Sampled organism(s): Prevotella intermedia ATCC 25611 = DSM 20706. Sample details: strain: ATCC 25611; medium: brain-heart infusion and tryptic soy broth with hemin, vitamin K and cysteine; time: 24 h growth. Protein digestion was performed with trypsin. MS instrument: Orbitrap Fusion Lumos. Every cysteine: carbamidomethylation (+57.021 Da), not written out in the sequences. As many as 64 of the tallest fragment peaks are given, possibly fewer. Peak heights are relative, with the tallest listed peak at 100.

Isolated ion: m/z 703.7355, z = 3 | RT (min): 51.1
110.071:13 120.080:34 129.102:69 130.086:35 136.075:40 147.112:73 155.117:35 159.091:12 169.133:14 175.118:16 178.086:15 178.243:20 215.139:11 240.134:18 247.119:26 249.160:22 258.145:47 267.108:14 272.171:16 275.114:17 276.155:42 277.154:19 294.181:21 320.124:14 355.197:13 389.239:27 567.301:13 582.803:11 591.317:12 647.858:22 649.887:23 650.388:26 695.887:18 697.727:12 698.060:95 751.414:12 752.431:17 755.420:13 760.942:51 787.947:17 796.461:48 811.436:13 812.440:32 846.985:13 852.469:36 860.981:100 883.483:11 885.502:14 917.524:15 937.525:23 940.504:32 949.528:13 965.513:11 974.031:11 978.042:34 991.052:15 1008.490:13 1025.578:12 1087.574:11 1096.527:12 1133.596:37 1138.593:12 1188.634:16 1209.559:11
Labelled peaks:
m/z 860.98: b15^2
m/z 698.06: parent-17^3
m/z 147.11: y1
m/z 129.10: y1-18
m/z 760.94: b13^2
m/z 796.46: b14^2
m/z 258.15: y2-18
m/z 276.16: y2
m/z 852.47: b15-17^2
m/z 130.09: y1-17
m/z 155.12: b1
m/z 978.04: y17^2
m/z 389.24: y3
m/z 650.39: y11^2 iso1
m/z 649.89: y11^2
m/z 647.86: b11^2
m/z 695.89: b12-17^2
m/z 752.43: b13-17^2
m/z 787.95: b14-17^2
m/z 917.52: b16^2
m/z 885.50: y15^2
m/z 949.53: y16^2
m/z 811.44: b7
m/z 1025.58: y9-18
m/z 591.32: b10^2
m/z 697.73: parent-18^3
m/z 582.80: b10-17^2
m/z 215.14: internal TL
Proposed peptide: [Delta:H(2)C(2)]-KGQTLQEVRDLLLAEIEK
Probability correct: 85%
Competing matches: anything else, 15%
PTMs: an acetaldehyde adduct on the N-terminus | Matched intensity: 59% | Backbone bonds with an ion: 11 of 17 | Residues whose order the peaks leave open: T4-E7, V8-D10